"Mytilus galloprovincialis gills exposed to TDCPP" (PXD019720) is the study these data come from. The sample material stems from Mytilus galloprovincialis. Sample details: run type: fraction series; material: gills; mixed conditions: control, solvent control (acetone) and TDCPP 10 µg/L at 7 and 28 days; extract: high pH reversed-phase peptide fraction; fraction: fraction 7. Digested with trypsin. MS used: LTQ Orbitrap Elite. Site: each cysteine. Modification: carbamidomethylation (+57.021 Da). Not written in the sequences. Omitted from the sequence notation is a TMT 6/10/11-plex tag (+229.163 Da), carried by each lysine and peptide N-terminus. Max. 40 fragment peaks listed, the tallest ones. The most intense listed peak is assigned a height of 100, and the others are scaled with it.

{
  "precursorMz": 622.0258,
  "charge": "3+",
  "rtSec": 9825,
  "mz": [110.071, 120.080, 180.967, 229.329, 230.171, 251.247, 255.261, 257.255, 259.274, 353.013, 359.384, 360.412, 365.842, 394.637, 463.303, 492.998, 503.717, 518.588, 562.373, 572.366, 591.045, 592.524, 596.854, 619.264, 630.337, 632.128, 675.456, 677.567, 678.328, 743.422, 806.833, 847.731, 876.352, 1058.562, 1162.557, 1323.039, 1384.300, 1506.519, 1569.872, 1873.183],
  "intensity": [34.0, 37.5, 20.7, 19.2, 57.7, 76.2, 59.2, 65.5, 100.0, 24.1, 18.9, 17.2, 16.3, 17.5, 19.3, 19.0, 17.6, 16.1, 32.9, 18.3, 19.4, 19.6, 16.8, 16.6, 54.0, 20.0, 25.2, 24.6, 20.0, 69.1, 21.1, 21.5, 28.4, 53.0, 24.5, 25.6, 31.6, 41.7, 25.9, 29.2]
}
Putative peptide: SGGAQLLSDMIVSK
Posterior probability: 90%
Lower-ranked matches: -
Formula: C75[13C]8H144N18[15N]2O25S
Monoisotopic mass: 1863.0541 Da
Intensity explained: 24%
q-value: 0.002
Precursor neutral mass: 1863.056 Da
Peak annotations: 463.303 y2 | 562.373 y3 | 675.456 y4 | 630.337 b5 | 743.422 b6 | 1058.562 b9 | 230.171 tag ion